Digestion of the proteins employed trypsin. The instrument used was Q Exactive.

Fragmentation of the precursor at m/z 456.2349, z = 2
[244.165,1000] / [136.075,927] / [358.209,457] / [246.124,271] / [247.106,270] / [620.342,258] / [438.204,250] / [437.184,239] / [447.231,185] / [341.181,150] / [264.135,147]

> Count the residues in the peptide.
Residue count: 7.

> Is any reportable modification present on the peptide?
No, there is none to report.

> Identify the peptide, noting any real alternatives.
{"QYYVNPK": 0.98}

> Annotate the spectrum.
244.165: y2
136.075: Y immonium
358.209: y3
620.342: y5
437.184: b3-H2O
447.231: precursor-H2O²⁺
341.181: y3-NH3
264.135: a2

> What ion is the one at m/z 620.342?
The peak at m/z 620.342 belongs to y5, i.e. the last 5 residues (YVNPK), charge 1+.

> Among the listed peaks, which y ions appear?
y2, y3 and y5.